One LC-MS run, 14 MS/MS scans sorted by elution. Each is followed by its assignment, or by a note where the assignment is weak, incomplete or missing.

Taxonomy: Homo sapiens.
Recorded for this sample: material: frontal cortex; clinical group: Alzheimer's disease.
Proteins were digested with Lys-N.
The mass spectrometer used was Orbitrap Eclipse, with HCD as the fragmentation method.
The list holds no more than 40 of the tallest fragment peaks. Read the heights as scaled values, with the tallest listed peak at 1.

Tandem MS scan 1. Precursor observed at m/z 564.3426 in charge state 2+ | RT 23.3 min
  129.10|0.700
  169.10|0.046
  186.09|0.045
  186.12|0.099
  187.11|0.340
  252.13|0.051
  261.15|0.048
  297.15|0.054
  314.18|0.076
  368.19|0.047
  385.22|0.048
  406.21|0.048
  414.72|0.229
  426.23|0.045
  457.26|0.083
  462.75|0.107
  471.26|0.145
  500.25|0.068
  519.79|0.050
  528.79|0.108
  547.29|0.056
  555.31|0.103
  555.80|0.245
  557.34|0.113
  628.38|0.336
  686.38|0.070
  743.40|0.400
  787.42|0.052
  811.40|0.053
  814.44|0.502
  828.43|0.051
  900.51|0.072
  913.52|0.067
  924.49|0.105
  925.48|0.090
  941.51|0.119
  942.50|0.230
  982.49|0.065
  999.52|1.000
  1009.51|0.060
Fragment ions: y2 at 261.15, y7-18(2+) at 385.22, y4-17 at 471.26, y6 at 686.38, y7 at 787.42, y8 at 900.51
Potential peptides:
- KVLTPTQVKN 90%
Mods: none
Measured neutral mass: 1126.671 Da

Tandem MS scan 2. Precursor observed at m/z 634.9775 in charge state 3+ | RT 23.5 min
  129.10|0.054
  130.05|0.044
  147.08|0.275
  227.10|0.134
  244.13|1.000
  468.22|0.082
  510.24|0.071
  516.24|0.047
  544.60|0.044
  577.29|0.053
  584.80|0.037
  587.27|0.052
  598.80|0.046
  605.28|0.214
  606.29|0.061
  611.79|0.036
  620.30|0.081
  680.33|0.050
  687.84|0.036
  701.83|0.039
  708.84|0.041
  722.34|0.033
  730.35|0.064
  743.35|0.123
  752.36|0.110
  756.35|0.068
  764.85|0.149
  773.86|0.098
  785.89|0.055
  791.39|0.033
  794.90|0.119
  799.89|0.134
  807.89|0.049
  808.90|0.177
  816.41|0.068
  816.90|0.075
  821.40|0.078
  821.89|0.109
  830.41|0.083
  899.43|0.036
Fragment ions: y1-17 at 130.05, y1 at 147.08, b2-17 at 227.10, b2 at 244.13, b4 at 468.22, a5 at 577.29, b5-18 at 587.27, b5 at 605.28, b11-17(2+) at 611.79, b11(2+) at 620.30, b12(2+) at 701.83, b13(2+) at 730.35, b7-17 at 756.35, b14-18(2+) at 764.85, b14(2+) at 773.86, b15-18(2+) at 821.40, b15-17(2+) at 821.89, b15(2+) at 830.41
Potential peptides:
- KDSHHPAR[Deamidated]TAHYGSLPQ 85%
Mods: citrullination on R8
Measured neutral mass: 1901.911 Da

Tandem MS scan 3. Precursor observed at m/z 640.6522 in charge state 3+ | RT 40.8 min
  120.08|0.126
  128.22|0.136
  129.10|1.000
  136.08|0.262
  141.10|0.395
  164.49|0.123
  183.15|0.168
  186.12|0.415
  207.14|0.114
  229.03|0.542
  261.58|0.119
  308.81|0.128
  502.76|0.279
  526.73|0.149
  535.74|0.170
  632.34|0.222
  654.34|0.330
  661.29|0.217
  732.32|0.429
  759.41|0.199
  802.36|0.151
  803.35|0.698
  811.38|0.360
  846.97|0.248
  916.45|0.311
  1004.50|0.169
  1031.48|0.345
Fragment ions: Imm-F at 120.08, b2-18(2+) at 141.10, b1 at 186.12, b8(2+) at 502.76, b5 at 632.34, y5 at 661.29, y6 at 732.32, y14(2+) at 811.38, y8 at 916.45, b8 at 1004.50, y9 at 1031.48
Potential peptides:
- [Carbamidomethyl]-KIGFEEKDIAANEENR 20%
- K[Carbamidomethyl]IGFEEKDIAANEENR 15%
Measured neutral mass: 1918.935 Da

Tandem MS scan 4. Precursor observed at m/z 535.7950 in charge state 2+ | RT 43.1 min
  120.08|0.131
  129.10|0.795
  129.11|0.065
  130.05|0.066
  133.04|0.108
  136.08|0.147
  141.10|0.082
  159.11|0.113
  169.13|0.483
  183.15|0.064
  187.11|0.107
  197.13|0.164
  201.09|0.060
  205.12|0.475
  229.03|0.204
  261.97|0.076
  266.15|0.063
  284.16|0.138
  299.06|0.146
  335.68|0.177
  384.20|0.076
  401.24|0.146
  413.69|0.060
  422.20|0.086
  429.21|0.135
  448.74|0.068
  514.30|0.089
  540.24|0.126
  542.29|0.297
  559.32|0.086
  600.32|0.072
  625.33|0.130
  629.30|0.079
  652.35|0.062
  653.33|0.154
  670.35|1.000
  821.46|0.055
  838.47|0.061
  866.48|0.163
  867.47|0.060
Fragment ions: int. PV-28 at 169.13, y2-18 at 187.11, int. PV at 197.13, y2 at 205.12, int. PVS-18 at 266.15, int. PVS at 284.16, b7(2+) at 335.68, b8(2+) at 384.20, y4 at 401.24, b5 at 429.21, a6 at 514.30, b6 at 542.29, b7-17 at 653.33, b7 at 670.35, b9 at 866.48
Potential peptides:
- GKGGEIQPVSV 65%
- KGGE[Carbamidomethyl]IQPVSV 20%
Measured neutral mass: 1069.575 Da

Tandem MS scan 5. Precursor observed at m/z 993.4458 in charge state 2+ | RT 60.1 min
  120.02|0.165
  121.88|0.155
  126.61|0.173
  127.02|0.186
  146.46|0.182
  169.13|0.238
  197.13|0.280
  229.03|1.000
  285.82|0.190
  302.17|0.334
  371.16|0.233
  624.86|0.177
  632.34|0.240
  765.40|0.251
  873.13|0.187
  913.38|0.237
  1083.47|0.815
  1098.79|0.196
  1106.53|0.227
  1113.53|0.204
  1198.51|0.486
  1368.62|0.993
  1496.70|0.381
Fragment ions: b4-18 at 371.16, y7 at 913.38, y9 at 1083.47, y10 at 1198.51, y12 at 1368.62, y13 at 1496.70
Potential peptides:
- GETTTQGLDGLSERC[Carbamidomethyl]AQY 90%
Mods: carbamidomethylation on C15
Measured neutral mass: 1984.877 Da

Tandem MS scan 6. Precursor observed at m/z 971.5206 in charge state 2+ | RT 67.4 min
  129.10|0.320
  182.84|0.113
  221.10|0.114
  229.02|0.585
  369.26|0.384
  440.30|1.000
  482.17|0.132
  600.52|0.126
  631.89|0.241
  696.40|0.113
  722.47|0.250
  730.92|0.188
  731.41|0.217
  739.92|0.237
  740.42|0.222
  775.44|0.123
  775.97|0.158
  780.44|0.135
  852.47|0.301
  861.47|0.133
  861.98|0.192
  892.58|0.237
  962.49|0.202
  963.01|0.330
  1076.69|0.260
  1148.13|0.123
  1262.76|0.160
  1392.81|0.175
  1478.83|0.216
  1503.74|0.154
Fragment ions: y2 at 221.10, b3 at 369.26, b4 at 440.30, b13(2+) at 631.89, b14(2+) at 696.40, b7 at 722.47, b15-18(2+) at 730.92, b15-17(2+) at 731.41, b15(2+) at 739.92, b16-18(2+) at 780.44, b18-18(2+) at 852.47, b9 at 892.58, p-17(2+) at 963.01, b11 at 1076.69, b13 at 1262.76, b15 at 1478.83
Potential peptides:
- RIVAPGKGILAADESVGSMA 90%
Mods: none
Measured neutral mass: 1941.027 Da

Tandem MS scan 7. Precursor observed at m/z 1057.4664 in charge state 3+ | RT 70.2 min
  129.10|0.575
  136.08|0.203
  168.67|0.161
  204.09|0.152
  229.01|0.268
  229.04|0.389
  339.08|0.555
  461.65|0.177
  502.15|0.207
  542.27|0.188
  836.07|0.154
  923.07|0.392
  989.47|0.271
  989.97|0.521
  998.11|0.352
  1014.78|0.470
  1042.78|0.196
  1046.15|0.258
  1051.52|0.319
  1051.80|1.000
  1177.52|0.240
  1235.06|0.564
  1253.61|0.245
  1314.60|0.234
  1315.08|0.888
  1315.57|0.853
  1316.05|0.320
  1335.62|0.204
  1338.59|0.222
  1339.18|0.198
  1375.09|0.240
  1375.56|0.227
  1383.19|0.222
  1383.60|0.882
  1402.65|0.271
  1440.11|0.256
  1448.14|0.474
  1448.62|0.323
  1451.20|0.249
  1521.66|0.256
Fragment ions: Imm-Y at 136.08, y2 at 339.08, y3 at 502.15, b4 at 542.27, y15(2+) at 989.97, y23(3+) at 1014.78, p-17(3+) at 1051.80, y19(2+) at 1235.06, b20(2+) at 1253.61, y20(2+) at 1315.08, y21-17(2+) at 1375.09, b11-17 at 1375.56, y21(2+) at 1383.60, y22(2+) at 1448.14, y11 at 1521.66
Potential peptides:
- KFEHC[Carbamidomethyl]NFNDVTTRLREN[Deamidated]ELTYYC[Carbamidomethyl]C[Carbamidomethyl] 50%
- KFEHC[Carbamidomethyl]NFN[Deamidated]DVTTRLRENELTYYC[Carbamidomethyl]C[Carbamidomethyl] 15%
- KFEHC[Carbamidomethyl]N[Deamidated]FNDVTTRLRENELTYYC[Carbamidomethyl]C[Carbamidomethyl] 15%
Measured neutral mass: 3169.377 Da

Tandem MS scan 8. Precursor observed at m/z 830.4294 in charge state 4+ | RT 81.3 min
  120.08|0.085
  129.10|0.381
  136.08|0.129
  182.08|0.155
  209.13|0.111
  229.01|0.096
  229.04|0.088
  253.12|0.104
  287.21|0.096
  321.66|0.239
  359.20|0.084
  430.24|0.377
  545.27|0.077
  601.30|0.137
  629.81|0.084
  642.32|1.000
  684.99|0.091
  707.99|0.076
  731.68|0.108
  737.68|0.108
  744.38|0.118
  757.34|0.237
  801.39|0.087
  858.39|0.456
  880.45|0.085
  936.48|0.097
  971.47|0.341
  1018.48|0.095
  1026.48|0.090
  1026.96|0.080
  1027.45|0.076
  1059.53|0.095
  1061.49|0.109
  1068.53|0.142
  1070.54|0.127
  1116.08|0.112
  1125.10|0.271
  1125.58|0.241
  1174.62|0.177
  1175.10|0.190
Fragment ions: Imm-Y at 136.08, y6(2+) at 321.66, y3 at 359.20, y4 at 430.24, y5 at 545.27, b10(2+) at 601.30, b11(2+) at 629.81, y6 at 642.32, y7 at 757.34, y8 at 858.39, b17(2+) at 936.48, y9 at 971.47, b19-18(2+) at 1059.53, b19(2+) at 1068.53, y10 at 1070.54, b20-18(2+) at 1116.08, b20(2+) at 1125.10, b21(2+) at 1174.62
Potential peptides:
- KNRPTSISW[Oxidation]DGLDSGKLYTLVLTDPDAPSR 20%
- KNRP[Oxidation]TSISWDGLDSGKLYTLVLTDPDAPSR 15%
Measured neutral mass: 3317.688 Da

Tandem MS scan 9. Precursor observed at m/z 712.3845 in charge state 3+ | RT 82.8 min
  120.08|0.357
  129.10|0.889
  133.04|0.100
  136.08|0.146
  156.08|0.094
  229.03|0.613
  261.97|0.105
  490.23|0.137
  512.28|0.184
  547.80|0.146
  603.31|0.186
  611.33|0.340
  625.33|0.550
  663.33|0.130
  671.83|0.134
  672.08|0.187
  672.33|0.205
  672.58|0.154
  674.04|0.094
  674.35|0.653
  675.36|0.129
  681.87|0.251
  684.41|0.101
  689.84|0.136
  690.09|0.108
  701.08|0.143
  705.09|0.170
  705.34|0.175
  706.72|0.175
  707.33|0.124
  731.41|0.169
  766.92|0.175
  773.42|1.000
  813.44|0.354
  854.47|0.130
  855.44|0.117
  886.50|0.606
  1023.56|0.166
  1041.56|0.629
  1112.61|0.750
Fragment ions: y4 at 490.23, y9(2+) at 512.28, y10(2+) at 547.80, y5 at 603.31, b11(2+) at 625.33, y6 at 674.35, b12(2+) at 681.87, b6 at 684.41, p-17(3+) at 706.72, b13(2+) at 731.41, b14(2+) at 766.92, y7 at 773.42, b7 at 813.44, y8 at 886.50, y9 at 1023.56, b9 at 1041.56, b10 at 1112.61
Potential peptides:
- RILTEAEIDAHLVALAERD 99%
Mods: none
Measured neutral mass: 2134.132 Da

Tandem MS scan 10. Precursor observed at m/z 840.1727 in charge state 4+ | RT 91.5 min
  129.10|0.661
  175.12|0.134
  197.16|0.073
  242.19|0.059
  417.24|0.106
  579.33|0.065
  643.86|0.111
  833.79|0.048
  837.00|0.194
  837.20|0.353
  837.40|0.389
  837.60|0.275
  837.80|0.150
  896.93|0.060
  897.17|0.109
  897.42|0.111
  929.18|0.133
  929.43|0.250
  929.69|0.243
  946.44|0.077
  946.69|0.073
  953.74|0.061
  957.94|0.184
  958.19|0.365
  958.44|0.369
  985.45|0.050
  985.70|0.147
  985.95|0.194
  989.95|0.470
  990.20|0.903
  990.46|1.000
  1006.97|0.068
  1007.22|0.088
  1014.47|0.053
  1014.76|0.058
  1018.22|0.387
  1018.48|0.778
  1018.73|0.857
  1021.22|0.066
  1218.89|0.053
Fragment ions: b9 at 946.44
Potential peptides:
- KQTIGNSC[Carbamidomethyl]GTIGLIHAVAN[Deamidated]NQDKLGFEDGSVL 20%
- KQTIGNSC[Carbamidomethyl]GTIGLIHAVANN[Deamidated]QDKLGFEDGSVL 20%
- KQTIGNSC[Carbamidomethyl]GTIGLIHAVANNQ[Deamidated]DKLGFEDGSVL 5%
Measured neutral mass: 3356.662 Da

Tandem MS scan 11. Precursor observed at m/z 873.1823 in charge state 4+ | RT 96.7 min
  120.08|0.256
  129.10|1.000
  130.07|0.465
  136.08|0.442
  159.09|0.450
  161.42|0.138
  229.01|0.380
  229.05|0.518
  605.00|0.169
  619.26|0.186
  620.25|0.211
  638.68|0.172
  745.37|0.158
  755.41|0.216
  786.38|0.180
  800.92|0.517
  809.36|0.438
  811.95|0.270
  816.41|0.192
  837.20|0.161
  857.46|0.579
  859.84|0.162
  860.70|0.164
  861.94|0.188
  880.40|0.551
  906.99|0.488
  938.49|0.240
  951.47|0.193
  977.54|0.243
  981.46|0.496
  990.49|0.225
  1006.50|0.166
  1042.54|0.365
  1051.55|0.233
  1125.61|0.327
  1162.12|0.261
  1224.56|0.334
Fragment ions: Imm-Y at 136.08, Imm-W at 159.09, b16(3+) at 605.00, b17(3+) at 638.68, y6-64 at 745.37, b14(2+) at 800.92, y6 at 809.36, y7-64 at 816.41, b15(2+) at 857.46, y7 at 880.40, b16(2+) at 906.99, y8 at 981.46, b19-18(2+) at 1042.54, b19(2+) at 1051.55, y10 at 1224.56
Potential peptides:
- KVVVSNRLVTSPC[Carbamidomethyl]C[Carbamidomethyl]IVTSTYGWTANM[Oxidation]ERIM with an M+1 precursor 50%
- KVVVSNRLVTSPC[Carbamidomethyl]C[Carbamidomethyl]IVTSTYGWTANMERIM[Oxidation] with an M+1 precursor 40%
Measured neutral mass: 3488.700 Da (M+1 peak)

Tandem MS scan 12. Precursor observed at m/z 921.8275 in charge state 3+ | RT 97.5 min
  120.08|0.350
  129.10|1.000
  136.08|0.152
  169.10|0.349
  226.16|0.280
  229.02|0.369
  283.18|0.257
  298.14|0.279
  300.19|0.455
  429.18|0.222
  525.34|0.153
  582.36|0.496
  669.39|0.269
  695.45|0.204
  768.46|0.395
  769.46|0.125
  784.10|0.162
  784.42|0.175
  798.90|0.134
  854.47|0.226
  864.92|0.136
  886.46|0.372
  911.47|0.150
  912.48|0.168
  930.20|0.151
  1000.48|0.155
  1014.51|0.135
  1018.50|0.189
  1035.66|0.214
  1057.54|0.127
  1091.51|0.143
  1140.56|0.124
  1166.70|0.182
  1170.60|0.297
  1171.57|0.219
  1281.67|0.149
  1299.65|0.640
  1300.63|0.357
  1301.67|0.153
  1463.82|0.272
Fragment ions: int. GPK at 283.18, int. EPA at 298.14, y3 at 300.19, int. PAEM at 429.18, y5 at 525.34, y6 at 582.36, b6 at 669.39, y7 at 695.45, b7 at 768.46, b15(2+) at 798.90, y10 at 1035.66, y11 at 1166.70, b11 at 1170.60, b12 at 1299.65, y14 at 1463.82
Potential peptides:
- KAQVEIVTDGEEPAEMIQVLGPKPAL with an M+1 precursor 90%
Mods: none
Measured neutral mass: 2762.461 Da (M+1 peak)

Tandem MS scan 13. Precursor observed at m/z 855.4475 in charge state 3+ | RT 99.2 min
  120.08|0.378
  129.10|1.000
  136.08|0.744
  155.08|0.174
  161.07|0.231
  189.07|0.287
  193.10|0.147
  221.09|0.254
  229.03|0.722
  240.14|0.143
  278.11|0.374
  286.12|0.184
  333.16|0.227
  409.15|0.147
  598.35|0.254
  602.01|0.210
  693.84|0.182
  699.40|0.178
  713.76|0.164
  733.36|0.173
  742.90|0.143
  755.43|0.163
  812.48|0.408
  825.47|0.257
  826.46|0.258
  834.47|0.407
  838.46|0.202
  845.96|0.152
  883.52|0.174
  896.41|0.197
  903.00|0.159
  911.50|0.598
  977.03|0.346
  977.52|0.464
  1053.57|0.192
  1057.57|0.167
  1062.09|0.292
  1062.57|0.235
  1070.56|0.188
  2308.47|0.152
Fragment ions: Imm-Y at 136.08, int. PG at 155.08, int. GM-28 at 161.07, int. GM at 189.07, y2 at 221.09, b2-18 at 240.14, y3 at 278.11, int. GYGM at 409.15, b6 at 598.35, b7 at 699.40, b16(2+) at 755.43, b8 at 812.48, b18-18(2+) at 825.47, b18(2+) at 834.47, b9 at 883.52, y9 at 896.41, b20-17(2+) at 903.00, b20(2+) at 911.50, b21(2+) at 977.03, b21(2+) 13C at 977.52, b23-17(2+) at 1053.57, b23(2+) at 1062.09
Potential peptides:
- KEGGLLTLAGAKAALDGTPGMIGYGMA with an M+1 precursor 90%
Mods: none
Measured neutral mass: 2563.321 Da (M+1 peak)

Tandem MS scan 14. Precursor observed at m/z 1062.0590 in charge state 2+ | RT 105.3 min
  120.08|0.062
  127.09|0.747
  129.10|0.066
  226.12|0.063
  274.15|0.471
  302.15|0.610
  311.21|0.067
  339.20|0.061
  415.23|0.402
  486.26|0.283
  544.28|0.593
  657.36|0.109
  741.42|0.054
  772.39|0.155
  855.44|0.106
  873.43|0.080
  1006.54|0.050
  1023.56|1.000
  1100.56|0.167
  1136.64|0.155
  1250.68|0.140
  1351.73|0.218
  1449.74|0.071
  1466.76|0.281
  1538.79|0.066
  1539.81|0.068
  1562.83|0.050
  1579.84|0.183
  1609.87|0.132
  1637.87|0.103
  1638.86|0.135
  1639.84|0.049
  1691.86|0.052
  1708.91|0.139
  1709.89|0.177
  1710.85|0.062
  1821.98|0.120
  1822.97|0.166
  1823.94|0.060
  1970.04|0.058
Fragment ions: Imm-F at 120.08, a1 at 127.09, int. PAG at 226.12, a2 at 274.15, b2 at 302.15, int. PAGL at 339.20, b3 at 415.23, y5 at 486.26, b4 at 544.28, b5 at 657.36, y7 at 741.42, b6 at 772.39, b7 at 873.43, y10-17 at 1006.54, y10 at 1023.56, b9 at 1100.56, y11 at 1136.64, y12 at 1250.68, y13 at 1351.73, y14-17 at 1449.74, y14 at 1466.76, b13 at 1538.79, y15 at 1579.84, a14 at 1609.87, b14 at 1637.87, b14 13C at 1638.86, y16-17 at 1691.86, y17 at 1821.98
Potential peptides:
- [Carbamidomethyl]-PFLELDTNLPANRVPAGLE 70%
Measured neutral mass: 2122.103 Da